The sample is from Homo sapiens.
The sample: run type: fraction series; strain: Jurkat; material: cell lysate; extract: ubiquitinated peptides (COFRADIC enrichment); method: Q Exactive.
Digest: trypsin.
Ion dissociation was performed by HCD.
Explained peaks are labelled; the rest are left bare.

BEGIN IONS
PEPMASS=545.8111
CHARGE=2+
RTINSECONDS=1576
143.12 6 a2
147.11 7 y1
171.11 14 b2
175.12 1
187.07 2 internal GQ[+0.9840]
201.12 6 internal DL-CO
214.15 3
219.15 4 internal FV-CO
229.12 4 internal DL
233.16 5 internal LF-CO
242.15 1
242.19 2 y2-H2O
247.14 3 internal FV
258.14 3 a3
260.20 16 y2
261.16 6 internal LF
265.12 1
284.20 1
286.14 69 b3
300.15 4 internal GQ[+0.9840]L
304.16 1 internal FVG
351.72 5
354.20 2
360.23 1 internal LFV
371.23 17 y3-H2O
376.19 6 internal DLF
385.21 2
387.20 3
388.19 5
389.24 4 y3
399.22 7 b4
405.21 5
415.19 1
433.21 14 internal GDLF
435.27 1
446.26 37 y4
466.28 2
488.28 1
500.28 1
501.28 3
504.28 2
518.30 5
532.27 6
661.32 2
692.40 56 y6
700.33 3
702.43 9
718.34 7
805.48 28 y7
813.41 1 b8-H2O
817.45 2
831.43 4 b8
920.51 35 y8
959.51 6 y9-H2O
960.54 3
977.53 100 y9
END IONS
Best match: IGDLFVGQ[+0.9840]LK
Posterior probability: 0.99
Next best: none close
Mods: deamidation on Q8; Precursor mass error: +0.6 ppm; Share of listed intensity explained: 86%; Cleavages seen: 8 of 9; Protein: Ubiquitin carboxyl-terminal hydrolase 2 (USP2, O75604); Observed mass: 1089.608 Da